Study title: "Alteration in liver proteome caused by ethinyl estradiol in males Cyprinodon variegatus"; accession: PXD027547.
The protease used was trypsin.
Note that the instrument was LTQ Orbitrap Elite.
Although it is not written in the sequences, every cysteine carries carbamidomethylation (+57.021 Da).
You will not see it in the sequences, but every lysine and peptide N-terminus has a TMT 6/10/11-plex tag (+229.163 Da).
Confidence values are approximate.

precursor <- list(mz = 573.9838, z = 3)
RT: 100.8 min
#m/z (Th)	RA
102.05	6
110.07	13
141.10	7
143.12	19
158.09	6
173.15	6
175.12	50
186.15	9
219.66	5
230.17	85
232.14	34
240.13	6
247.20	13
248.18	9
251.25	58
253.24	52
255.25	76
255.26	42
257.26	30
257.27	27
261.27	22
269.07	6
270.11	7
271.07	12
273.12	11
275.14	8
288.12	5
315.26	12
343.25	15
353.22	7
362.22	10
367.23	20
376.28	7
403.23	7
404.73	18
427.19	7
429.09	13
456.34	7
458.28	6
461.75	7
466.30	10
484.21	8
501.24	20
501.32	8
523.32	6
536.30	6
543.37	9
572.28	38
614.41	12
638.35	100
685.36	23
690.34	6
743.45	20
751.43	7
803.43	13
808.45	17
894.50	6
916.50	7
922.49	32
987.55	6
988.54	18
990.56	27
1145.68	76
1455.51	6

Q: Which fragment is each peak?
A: imm H = 110.07; y(1)-NH3 = 158.09; y(1) = 175.12; tag ion = 230.17; y(2) = 232.14; int(GPD) = 270.11; b(1) = 367.23; b(6)^2 = 404.73; y(4)-NH3 = 427.19; b(7)^2 = 461.75; b(2) = 466.30; y(5)-NH3 = 484.21; y(5) = 501.24; b(3) = 523.32; y(6) = 572.28; b(4) = 638.35; y(7) = 685.36; b(5) = 751.43; b(6) = 808.45; a(7) = 894.50; b(7) = 922.49

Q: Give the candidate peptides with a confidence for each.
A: HVGDLGNIIAGPDGR (confidence 99%)

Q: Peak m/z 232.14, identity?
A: The annotation at m/z 232.14 is y(2), which stands for the last 2 residues (GR), charge 1+.

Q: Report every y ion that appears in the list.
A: y1, y2, y5, y6 and y7.

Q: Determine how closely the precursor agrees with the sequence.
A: Calc. m/z 573.9828, error +1.7 ppm.

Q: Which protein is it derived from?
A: Superoxide dismutase copper chaperone (A0A3Q2FVL3), residues 195 to 209.